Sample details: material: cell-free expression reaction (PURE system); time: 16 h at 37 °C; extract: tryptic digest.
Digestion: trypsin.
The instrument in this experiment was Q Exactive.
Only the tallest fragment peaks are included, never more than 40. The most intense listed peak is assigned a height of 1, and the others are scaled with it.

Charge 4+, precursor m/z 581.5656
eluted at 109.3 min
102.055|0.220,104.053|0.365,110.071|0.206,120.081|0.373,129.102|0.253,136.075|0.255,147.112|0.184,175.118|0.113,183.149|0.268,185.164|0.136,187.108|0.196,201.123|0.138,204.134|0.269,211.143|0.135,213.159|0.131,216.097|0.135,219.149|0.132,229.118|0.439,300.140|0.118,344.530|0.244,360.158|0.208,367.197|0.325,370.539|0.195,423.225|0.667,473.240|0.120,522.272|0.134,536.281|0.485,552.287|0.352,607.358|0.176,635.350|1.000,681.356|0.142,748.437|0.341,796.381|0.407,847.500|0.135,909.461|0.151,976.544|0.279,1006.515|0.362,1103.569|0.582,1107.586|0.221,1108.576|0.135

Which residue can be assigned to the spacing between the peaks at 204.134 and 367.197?
The residue matching the gap of 163.063 is tyrosine (Y), residue mass 163.063.

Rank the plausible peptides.
LHN(deam)GLVIVEMLPPIDVSQYGK (90%)

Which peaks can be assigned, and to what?
mz,ion
102.055,E immonium
104.053,M immonium
110.071,H immonium
129.102,y1-H2O
136.075,Y immonium
147.112,y1
183.149,internal LP-CO
185.164,internal LV-CO
187.108,y2-NH3
201.123,internal VE-CO
204.134,y2
211.143,internal LP
213.159,internal LV
216.097,internal SQ
229.118,internal VE
360.158,internal VEM
367.197,y3
423.225,internal PPID
473.240,internal IVEM
536.281,b5
552.287,y10++
607.358,a6
635.350,b6
681.356,y6
748.437,b7
796.381,y7
847.500,b8
909.461,y8
976.544,b9
1006.515,y9
1103.569,y10
1107.586,b10

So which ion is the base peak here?
Peak at m/z 635.350, assigned b6: the first 6 residues (LHNGLV), charge 1+.